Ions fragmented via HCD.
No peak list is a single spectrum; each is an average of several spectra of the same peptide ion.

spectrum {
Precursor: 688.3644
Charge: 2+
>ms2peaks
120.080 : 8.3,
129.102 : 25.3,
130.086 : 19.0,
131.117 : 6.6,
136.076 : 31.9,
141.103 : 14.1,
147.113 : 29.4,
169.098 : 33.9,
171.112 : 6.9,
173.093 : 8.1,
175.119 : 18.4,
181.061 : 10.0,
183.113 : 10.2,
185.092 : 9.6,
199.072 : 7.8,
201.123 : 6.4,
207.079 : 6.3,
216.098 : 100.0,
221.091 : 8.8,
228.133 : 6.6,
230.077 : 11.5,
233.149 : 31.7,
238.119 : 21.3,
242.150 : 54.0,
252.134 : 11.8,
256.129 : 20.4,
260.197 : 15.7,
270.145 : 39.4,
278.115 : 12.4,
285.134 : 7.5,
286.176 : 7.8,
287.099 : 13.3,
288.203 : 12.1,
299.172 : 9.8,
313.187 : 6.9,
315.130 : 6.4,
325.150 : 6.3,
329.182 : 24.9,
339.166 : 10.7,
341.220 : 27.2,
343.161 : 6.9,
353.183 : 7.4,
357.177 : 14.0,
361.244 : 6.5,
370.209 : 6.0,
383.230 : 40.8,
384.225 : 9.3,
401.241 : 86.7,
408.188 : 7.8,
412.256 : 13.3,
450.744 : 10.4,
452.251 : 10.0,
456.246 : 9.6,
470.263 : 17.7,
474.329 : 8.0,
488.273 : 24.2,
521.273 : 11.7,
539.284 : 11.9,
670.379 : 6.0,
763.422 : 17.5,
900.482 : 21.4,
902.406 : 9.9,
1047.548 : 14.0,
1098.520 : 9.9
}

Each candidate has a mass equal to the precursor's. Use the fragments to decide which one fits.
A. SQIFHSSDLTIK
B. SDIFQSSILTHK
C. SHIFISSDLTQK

The peptide is SQIFHSSDLTIK (A).

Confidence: very strong, 99%
Annotated peaks:
216.10 b2
147.11 y1
129.10 y1-18
329.18 b3
900.48 y8
130.09 y1-17
763.42 y7
260.20 y2
1047.55 y9
450.74 y8^2
902.41 b8
1098.52 b10-18
120.08 F immonium
474.33 y4
199.07 b2-17
361.24 y3